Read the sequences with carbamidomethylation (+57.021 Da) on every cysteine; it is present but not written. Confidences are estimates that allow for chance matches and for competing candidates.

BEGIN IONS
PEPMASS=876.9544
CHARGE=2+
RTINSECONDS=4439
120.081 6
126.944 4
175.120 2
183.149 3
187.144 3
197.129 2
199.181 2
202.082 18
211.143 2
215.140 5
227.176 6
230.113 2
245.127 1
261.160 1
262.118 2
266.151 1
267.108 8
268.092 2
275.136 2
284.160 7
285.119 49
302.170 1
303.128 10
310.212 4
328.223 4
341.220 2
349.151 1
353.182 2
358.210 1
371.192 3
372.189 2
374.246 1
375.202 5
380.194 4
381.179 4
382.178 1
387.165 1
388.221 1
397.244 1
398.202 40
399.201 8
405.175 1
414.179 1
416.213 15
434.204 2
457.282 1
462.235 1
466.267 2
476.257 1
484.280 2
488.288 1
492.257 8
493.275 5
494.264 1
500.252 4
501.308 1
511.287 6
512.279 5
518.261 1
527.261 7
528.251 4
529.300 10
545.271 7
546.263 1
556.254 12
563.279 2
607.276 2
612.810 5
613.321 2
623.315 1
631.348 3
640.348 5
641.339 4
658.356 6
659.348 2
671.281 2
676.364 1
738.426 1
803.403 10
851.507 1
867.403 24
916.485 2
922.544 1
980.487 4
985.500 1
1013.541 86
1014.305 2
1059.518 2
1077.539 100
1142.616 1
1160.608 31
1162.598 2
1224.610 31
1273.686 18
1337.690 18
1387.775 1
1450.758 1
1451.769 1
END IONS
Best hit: NSTILFPLPVDFM(ox)SR, firm
Theoretical neutral mass: 1751.8916 Da; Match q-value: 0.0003; Order not shown by the fragments: N1-S2, P9-V10, F12-S14
What each peak is: y9 at 1077.539, y9-CH4SO at 1013.541, b3-H2O at 285.119, b4-H2O at 398.202, y10 at 1224.610, y10-CH4SO at 1160.608, y7 at 867.403, y11 at 1337.690, b2 at 202.082, y11-CH4SO at 1273.686, b4 at 416.213, y4 at 556.254, y7-CH4SO at 803.403, b3 at 303.128, b5 at 529.300, y4-CH4SO at 492.257, STI-H2O internal at 284.160, imm F at 120.081, b5-H2O at 511.287, b6-H2O at 658.356, IL internal at 227.176, TI internal at 215.140, y10++ at 612.810, y8 at 980.487, TIL internal at 328.223, LPV internal at 310.212, PL-CO internal at 183.149, TI-CO internal at 187.144, a3 at 275.136, y7++ at 434.204, y8-CH4SO at 916.485, IL-CO internal at 199.181, y9-H2O at 1059.518, y1 at 175.120, y5 at 671.281, PV internal at 197.129, PL internal at 211.143, y12 isotope at 1451.769, b6 at 676.364, a4 at 388.221, STI internal at 302.170, LF internal at 261.160, y12 at 1450.758, ILF internal at 374.246, y2-NH3 at 245.127, LFP internal at 358.210

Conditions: The sample was prepared from Stylophora pistillata. The study asks how two pocilloporid corals, Stylophora pistillata and Pocillopora damicornis, adjust their proteomes to ocean acidification. Colonies were kept for about two months in seawater at control (~480 ppm), moderate (~940 ppm) or high (~2800 ppm) pCO2, and whole-body tissue was analysed by label-free quantitative proteomics with three or more replicates per species and treatment. Conditions of this sample: material: whole body tissue; treatment: seawater pCO2 ~940 ppm; time: 62 days; medium: seawater at 28 C; method: Q Exactive HF, label-free. The proteins were cleaved with trypsin. Ion dissociation was performed by HCD.